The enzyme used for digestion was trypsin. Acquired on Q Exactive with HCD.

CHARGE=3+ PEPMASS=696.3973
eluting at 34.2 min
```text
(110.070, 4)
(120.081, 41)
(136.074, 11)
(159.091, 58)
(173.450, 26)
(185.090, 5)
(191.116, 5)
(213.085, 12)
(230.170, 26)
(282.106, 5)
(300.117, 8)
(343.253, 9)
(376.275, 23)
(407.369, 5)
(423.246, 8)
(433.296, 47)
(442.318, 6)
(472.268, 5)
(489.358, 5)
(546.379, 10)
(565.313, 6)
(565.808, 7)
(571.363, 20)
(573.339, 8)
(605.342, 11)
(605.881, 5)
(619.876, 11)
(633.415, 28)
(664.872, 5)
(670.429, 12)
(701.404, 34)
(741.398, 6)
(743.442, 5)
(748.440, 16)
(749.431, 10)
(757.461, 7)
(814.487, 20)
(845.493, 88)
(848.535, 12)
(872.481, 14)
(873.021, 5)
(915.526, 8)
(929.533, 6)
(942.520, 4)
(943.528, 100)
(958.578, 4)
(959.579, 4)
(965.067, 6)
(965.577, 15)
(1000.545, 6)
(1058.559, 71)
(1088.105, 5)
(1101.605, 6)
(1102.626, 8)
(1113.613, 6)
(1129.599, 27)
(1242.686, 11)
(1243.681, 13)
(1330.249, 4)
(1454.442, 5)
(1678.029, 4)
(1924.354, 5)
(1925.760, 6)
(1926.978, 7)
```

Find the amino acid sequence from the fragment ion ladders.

The precursor, m/z 696.3973 with charge state 3+, has neutral mass 2086.170 Da.

y ladder as read from the C-terminus, with water plus a proton (19.018) as the base:
y1 376.275: +357.257 = K(+229.16)
y2 433.296: +57.021 = G
y3 546.379: +113.083 = L/I
y4 633.415: +87.036 = S
y5 748.440: +115.025 = D
y6 845.493: +97.053 = P
y7 958.578: +113.085 = L/I
Remaining mass between the last y ion and MH+: 1128.60 = unidentified residues

b series, read from the N-terminus, beginning at a proton (1.007):
b1 343.253: +342.246 = L/I with the terminal +229.16
b3 573.339: +230.086 = a gap consistent with E + T
b4 701.404: +128.065 = Q
b5 814.487: +113.083 = L/I
b6 943.528: +129.041 = E
b7 1129.599: +186.071 = W
b8 1242.686: +113.087 = L/I

Together the steps give [+229.1629]-L[230.086 Da]QLEWLPDSLGK[+229.1629], with each open stretch written as its mass. Leu and Ile weigh the same, so both are written L.

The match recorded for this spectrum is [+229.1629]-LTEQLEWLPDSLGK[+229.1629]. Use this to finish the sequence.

Gap 230.086 -> TE (230.090)
Whole peptide: calculated 2086.172 Da, measured 2086.170.

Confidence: 99%
Identified fragments: 159.09 [W immonium] | 185.09 [internal PD-CO] | 213.09 [internal PD] | 230.17 [whole tag] | 282.11 [internal PDS-H2O] | 300.12 [internal PDS] | 343.25 [b1] | 376.28 [y1] | 423.25 [y6++] | 433.30 [y2] | 546.38 [y3] | 573.34 [b3] | 633.42 [y4] | 701.40 [b4] | 748.44 [y5] | 814.49 [b5] | 845.49 [y6] | 943.53 [b6] | 958.58 [y7] | 959.58 [y7 13C] | 1101.61 [a7] | 1129.60 [b7] | 1242.69 [b8] | 1243.68 [b8 13C]